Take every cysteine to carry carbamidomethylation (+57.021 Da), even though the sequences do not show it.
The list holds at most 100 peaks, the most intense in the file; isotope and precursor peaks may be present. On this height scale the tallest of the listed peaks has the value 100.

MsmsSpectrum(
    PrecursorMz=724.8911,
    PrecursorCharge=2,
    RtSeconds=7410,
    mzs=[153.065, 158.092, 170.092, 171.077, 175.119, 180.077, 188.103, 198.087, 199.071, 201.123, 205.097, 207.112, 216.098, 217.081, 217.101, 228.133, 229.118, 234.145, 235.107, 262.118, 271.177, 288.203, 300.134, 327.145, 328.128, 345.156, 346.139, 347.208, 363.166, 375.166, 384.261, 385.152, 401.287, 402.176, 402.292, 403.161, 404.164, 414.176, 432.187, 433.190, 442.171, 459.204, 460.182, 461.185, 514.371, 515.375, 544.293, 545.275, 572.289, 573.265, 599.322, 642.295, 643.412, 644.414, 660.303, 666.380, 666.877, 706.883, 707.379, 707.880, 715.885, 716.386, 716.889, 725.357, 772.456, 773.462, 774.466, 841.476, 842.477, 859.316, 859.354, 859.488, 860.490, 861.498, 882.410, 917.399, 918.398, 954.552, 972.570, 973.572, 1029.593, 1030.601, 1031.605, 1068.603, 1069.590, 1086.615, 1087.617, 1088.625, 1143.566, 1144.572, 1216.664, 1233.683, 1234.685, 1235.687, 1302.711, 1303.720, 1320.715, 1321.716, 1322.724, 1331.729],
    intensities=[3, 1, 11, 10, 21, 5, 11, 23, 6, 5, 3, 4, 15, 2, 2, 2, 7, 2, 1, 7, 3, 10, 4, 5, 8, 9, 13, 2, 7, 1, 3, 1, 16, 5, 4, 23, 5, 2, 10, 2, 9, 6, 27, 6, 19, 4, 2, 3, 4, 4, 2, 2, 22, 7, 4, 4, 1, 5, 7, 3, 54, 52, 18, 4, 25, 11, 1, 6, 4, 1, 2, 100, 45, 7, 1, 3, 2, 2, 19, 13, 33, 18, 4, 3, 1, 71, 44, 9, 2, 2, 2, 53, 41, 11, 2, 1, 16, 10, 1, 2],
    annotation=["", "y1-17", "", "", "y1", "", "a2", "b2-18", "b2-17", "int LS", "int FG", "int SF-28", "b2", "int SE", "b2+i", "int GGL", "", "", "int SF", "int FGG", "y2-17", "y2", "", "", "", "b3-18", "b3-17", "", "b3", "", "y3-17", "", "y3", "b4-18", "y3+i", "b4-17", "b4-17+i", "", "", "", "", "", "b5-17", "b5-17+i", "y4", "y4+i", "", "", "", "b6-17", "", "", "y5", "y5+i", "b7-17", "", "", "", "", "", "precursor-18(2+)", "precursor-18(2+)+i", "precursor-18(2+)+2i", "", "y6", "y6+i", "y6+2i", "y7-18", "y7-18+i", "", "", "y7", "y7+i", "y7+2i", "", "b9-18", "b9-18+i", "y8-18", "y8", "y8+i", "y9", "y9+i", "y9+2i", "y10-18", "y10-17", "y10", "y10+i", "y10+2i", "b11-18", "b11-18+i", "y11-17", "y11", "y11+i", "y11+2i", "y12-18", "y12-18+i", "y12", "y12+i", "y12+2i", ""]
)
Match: QSFGGLSEEILLR [secure]
Formula: C64H105N17O21; Error: +0.4 ppm; Matched intensity: 88%; Bond coverage: 12 of 12; Organism: Bdellovibrio bacteriovorus; Precursor neutral mass: 1447.768 Da; Order not fixed by the main ion series: none

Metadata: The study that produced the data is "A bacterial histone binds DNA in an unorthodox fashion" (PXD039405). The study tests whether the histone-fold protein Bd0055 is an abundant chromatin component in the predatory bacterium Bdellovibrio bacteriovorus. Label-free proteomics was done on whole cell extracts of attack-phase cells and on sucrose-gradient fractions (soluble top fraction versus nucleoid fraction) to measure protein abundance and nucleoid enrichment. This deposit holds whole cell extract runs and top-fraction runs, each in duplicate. Sample conditions: organism: Bdellovibrio bacteriovorus; material: cells; extract: whole cell extract; method: Q Exactive, HCD, 120 min gradient. The digestion used trypsin. The technique used to fragment the peptides was HCD.